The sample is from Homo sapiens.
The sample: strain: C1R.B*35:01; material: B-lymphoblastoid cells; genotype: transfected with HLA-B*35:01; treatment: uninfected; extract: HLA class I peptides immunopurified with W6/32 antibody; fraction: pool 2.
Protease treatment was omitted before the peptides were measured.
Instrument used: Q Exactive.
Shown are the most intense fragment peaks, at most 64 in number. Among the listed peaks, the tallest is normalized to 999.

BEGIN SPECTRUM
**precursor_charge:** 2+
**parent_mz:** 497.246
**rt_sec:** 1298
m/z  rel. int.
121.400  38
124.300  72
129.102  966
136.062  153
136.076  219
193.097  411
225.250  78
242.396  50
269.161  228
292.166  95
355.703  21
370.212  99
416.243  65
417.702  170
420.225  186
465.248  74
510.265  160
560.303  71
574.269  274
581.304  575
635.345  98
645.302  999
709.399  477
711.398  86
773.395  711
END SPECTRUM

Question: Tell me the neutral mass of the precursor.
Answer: Applying (m/z − 1.00728) × 2 yields 992.477 Da.

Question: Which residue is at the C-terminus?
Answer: Leucine or isoleucine [L/I].

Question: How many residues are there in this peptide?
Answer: Number of residues: 9.

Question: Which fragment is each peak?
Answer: y2 = 269.161; y3 = 370.212; y5 = 574.269; y6 = 645.302; y7 = 773.395; b4 = 420.225; y5-64 = 510.265; y6-64 = 581.304; y7-64 = 709.399; a2 = 193.097; precursor-64^2 = 465.248; YK internal = 292.166; imm Y = 136.076

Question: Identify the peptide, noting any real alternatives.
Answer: GYKAGM[Oxidation]THI (confidence 99%)

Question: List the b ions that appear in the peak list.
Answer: b4.